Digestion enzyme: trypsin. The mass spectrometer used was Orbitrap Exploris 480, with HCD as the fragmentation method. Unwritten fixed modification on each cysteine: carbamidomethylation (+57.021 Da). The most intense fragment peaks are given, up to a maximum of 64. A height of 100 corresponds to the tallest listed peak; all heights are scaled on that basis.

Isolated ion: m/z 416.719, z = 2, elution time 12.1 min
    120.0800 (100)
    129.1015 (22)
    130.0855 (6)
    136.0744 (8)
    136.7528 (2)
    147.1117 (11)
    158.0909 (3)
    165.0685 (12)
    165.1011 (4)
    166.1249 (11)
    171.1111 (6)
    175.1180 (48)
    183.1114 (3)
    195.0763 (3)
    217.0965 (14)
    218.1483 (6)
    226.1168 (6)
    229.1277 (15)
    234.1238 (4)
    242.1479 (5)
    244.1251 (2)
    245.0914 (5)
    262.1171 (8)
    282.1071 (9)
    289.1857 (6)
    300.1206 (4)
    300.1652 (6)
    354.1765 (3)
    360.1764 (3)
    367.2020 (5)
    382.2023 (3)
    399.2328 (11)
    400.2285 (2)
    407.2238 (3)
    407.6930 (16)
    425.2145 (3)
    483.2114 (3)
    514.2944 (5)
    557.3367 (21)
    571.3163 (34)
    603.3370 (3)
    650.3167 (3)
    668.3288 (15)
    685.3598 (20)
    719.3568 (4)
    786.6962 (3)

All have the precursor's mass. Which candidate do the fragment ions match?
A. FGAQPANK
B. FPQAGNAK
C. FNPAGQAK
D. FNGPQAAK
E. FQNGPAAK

Answer: D

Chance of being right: 0.99
Annotation:
m/z 147.1117: y1 +K
m/z 218.1483: y2 +A
m/z 289.1857: y3 +A
m/z 514.2944: y5 +PQ
m/z 571.3163: y6 +G
m/z 685.3598: y7 +N
m/z 262.1171: b2 +FN
m/z 129.1015: y1-18
m/z 130.0855: y1-17
m/z 399.2328: y4-18
m/z 668.3288: y7-17
m/z 245.0914: b2-17
m/z 234.1238: a2
m/z 226.1168: internal-PQ
m/z 354.1765: internal-GPQA
m/z 120.0800: immonium F